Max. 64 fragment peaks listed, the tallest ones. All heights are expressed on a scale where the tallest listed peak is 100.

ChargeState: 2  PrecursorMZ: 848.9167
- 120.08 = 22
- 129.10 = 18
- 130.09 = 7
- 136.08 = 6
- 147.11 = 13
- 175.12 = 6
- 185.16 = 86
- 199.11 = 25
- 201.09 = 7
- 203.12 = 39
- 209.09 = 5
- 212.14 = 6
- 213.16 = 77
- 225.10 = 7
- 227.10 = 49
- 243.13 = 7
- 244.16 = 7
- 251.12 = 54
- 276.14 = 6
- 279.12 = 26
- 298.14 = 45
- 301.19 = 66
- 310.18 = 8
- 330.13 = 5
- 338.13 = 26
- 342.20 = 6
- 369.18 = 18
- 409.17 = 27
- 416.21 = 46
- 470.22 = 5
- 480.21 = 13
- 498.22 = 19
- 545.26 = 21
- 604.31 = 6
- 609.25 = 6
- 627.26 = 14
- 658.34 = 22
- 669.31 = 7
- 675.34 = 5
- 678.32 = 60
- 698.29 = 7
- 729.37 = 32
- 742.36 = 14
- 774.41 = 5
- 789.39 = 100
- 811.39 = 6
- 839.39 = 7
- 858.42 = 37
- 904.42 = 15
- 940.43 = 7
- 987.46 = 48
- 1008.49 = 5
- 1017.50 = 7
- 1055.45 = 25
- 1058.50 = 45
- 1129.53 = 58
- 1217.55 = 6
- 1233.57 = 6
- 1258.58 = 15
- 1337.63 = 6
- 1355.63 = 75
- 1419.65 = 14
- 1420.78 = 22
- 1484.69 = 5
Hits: {"VLEPEAAEEALEN[Deamidated]GPK": "99%"}
Mods: deamidation on N13
Formula: C73H117N17O29
Share of listed intensity explained: 64%
Protein: Golgi resident protein GCP60 (Acbd3, Q8BMP6)
Species: Mus musculus
Explained peaks: a2 185.16; b2 213.16; y13 1355.63; y3 301.19; y13 2+ 678.32; y11 1129.53; EP internal 227.10; y9 987.46; y4 416.21; PEA internal 298.14; y10 1058.50; y8 858.42; y7 729.37; EP-CO internal 199.11; y6 658.34; y5 545.26; PEAAE internal 498.22; y1-H2O 129.10; PEAA internal 369.18; y12 1258.58; PEAAEE internal 627.26; y1 147.11; y2 244.16; LE internal 243.13; y13-H2O 2+ 669.31; y1-NH3 130.09; EA internal 201.09; b3 342.20; AEE internal 330.13; EP-H2O internal 209.09

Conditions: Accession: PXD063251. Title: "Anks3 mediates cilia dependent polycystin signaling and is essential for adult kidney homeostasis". Sample species: Mus musculus. Sample conditions: strain: Pkd1 flox/flox; Pax8rtTA; TetOCre; material: primary kidney cell culture; extract: anti-Anks3 immunoprecipitate, 75 kDa gel band. Digestion of the proteins employed trypsin. Data acquired on Q Exactive Plus.